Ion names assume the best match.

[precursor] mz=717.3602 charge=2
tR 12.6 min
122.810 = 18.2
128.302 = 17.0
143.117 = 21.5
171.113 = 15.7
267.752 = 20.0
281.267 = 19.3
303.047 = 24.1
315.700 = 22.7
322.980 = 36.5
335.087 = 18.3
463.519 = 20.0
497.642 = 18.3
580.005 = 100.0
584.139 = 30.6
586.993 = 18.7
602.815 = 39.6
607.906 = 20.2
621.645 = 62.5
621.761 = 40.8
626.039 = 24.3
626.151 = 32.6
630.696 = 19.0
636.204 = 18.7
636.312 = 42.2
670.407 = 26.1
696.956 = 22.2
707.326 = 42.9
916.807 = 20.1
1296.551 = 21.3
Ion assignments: y5 at 707.33 | b2 +AV at 171.11 | a2 at 143.12
Best hit: AVGEIEKHHEER 60%
Precursor neutral mass: 1432.706 Da

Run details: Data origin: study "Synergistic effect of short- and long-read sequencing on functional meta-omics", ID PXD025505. The study compares short-read, long-read and hybrid metagenomic assemblies for gene and protein prediction. For one human fecal sample from a healthy volunteer, metatranscriptomic and metaproteomic data were used to check the metagenome-based protein predictions. The single metaproteomic run is searched against the predicted protein databases. The sample: organism: human gut metagenome; material: feces; clinical group: healthy; extract: protein fraction from sequential DNA/RNA/protein extraction, in-gel tryptic digest. Peptides were produced with trypsin as the protease. Tandem mass spectra were obtained on Q Exactive HF.